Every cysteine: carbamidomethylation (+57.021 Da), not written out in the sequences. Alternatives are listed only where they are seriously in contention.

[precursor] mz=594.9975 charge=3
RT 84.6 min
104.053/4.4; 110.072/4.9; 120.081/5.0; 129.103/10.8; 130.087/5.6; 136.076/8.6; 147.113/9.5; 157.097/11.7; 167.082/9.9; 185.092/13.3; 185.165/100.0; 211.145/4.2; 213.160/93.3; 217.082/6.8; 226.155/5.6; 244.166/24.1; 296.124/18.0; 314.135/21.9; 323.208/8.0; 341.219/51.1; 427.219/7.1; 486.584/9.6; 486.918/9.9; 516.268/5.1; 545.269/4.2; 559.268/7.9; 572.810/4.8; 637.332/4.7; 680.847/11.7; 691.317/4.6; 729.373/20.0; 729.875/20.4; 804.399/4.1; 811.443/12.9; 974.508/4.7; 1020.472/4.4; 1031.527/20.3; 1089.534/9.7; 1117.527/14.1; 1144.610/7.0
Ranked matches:
1. LVIPSELGYGERGAPPK (prob. 0.99)
Modifications: none | Chemical formula: C81H131N21O24 | Calculated mass: 1781.9676 Da | Error: +1.7 ppm | Matched intensity: 90% | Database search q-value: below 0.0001 | Protein: Peptidyl-prolyl cis-trans isomerase FKBP2 (Fkbp2, P45878) | Residues: 102-118 | Organism: Mus musculus | Observed mass: 1781.971 Da
Peak labels: [(185.165, "a2"), (213.160, "b2"), (341.219, "y3"), (244.166, "y2"), (314.135, "internal PSE"), (729.875, "y14++ 13C"), (1031.527, "y10"), (729.373, "y14++"), (296.124, "internal PSE-H2O"), (185.092, "internal PS"), (811.443, "y8"), (680.847, "y13++"), (157.097, "internal PS-CO"), (129.103, "y1-H2O"), (167.082, "internal PS-H2O"), (486.918, "y14+++ 13C"), (486.584, "y14+++"), (147.113, "y1"), (136.076, "Y immonium"), (323.208, "y3-H2O"), (427.219, "internal IPSE"), (1144.610, "y11"), (217.082, "internal SE"), (130.087, "y1-NH3"), (226.155, "y2-H2O"), (516.268, "y10++"), (572.810, "y11++"), (974.508, "y9"), (637.332, "y12++"), (211.145, "internal IP")]

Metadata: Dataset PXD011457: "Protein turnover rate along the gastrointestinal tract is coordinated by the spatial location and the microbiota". The biological source of the sample is Mus musculus. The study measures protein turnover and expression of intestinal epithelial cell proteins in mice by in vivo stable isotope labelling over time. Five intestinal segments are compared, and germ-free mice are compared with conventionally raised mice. The sample: fraction: SAX fraction pH 11. Proteins were proteolysed with trypsin. Peptide fragmentation: HCD.